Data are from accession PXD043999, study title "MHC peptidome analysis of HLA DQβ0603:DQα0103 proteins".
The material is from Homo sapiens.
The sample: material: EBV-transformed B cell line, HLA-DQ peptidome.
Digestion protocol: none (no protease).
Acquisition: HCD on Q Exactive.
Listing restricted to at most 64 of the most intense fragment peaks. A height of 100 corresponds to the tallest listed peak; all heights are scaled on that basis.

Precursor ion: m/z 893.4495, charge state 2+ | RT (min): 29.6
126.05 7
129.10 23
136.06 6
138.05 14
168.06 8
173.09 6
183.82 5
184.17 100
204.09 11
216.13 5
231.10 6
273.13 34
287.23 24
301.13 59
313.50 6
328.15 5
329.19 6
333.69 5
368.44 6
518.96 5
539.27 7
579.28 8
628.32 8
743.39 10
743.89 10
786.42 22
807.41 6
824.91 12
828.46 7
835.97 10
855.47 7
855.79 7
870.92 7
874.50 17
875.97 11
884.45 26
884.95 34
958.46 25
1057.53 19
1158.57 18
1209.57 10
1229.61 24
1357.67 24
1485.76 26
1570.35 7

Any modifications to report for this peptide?
Negative.

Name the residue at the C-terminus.
G (glycine).

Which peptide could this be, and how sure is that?
HYKQATVGDINTERPG - 0.99

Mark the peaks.
301.13 b2, 884.95 precursor-18(2+) 13C, 273.13 a2, 1485.76 y14, 884.45 precursor-18(2+), 958.46 y9, 1357.67 y13, 1229.61 y12, 786.42 y7, 1057.53 y10, 1158.57 y11, 824.91 y15(2+), 743.89 y14(2+) 13C, 743.39 y14(2+), 628.32 b5, 539.27 b4-18, 807.41 b14(2+), 329.19 y3, 173.09 y2, 231.10 int(TE)

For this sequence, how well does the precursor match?
Error in ppm: +2.2 (calculated m/z 893.4476).

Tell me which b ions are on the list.
b2, b5 and b14.